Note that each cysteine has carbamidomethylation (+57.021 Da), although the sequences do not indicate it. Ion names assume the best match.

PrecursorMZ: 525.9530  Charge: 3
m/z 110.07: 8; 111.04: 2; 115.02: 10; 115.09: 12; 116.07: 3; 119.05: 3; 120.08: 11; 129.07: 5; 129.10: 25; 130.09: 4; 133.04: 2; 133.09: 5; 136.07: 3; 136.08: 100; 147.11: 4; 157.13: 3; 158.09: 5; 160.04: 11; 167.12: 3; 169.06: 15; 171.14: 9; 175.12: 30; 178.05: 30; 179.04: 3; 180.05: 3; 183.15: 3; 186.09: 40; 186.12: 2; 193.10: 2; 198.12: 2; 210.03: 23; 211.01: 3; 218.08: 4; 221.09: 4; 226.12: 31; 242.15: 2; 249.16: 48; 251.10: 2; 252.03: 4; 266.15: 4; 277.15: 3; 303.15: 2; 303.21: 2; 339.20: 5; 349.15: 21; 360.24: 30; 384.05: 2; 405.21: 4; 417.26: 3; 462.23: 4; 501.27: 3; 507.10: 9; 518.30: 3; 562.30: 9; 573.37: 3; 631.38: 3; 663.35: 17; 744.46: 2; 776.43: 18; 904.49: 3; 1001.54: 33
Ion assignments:
  175.12 y1+ +R
  303.21 y2+ +K
  360.24 y3+ +G
  562.30 y5+ +SD
  663.35 y6+ +T
  776.43 y7+ +I
  904.49 y8+ +Q
  1001.54 y9+ +P
  501.27 y9++
  277.15 b2+ +IY
  462.23 b4+ +GQ
  158.09 y1-NH3+
  249.16 a2+
  186.09 internal GQ
  186.12 internal GK
  193.10 internal YG-CO
  198.12 internal PQ-CO
  221.09 internal YG
  226.12 internal PQ
  242.15 internal QI
  339.20 internal QIP
  349.15 internal YGQ
  136.08 imm. Y
Proposed peptide: IYGQIPQITSDGKR
Probability: 99%
Modified residues: none
Precursor mass error: -2.8 ppm
Explained intensity: 63%
Bond coverage: 10 of 13
Protein match: ATP-dependent RNA helicase DDX1 (ddx1, A2VD92)
Location: 387-400
Species: Xenopus laevis
Measured neutral mass: 1574.837 Da
Order taken from the database: I1-Y2, G3-Q4, S10-D11

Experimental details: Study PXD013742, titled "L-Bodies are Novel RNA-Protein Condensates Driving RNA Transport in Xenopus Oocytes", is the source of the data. The sample analysed here came from Xenopus laevis. Formaldehyde cross-linked oocyte lysate, Sephacryl S400 size-exclusion, immunoprecipitation of void fractions, tryptic digestion, C18 Sep-Pak desalting; 90 min reversed-phase C18 gradient on Agilent 1200 HPLC with Q Exactive Plus. Sample conditions: material: oocyte lysate, cross-linked, size-exclusion void-volume fractions; time: stage II oocyte. The sample was digested using trypsin.